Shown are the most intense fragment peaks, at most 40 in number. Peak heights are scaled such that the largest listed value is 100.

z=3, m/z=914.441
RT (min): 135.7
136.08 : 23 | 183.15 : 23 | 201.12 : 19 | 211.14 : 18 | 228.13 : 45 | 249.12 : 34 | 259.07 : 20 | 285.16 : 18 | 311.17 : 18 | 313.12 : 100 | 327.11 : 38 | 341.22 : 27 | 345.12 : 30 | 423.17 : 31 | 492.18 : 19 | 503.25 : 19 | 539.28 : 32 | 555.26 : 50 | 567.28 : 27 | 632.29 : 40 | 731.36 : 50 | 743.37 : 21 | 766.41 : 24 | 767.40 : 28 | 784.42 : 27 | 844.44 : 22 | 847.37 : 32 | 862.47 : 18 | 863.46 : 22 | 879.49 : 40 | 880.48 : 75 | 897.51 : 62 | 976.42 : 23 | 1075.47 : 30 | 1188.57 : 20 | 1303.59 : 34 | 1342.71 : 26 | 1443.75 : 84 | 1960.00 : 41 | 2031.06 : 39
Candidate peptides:
#1 VQLDNLTLPSC[+57.0215]PLYEEVLDTQM[+15.9949]F - 0.60
#2 something else - 0.40
Precursor neutral mass: 2740.301 Da
Explained peaks:
136.08 immonium Y
228.13 b2+
249.12 y2-CH4SO+
313.12 y2+
327.11 PSC[+57.0215]-H2O internal
341.22 b3+
345.12 PSC[+57.0215] internal
423.17 y3-H2O+
492.18 DTQM[+15.9949] internal
503.25 PLYE internal
555.26 PSC[+57.0215]PL internal
632.29 PLYEE internal
731.36 PLYEEV internal
766.41 b7-H2O+
767.40 b7-NH3+
784.42 b7+
879.49 b8-H2O+
880.48 b8-NH3+
897.51 b8+

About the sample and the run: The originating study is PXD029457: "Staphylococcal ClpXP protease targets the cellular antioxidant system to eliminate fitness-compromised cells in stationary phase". Source organism: Staphylococcus aureus. Proteins were proteolysed with trypsin. Spectra were acquired on Orbitrap Fusion Lumos.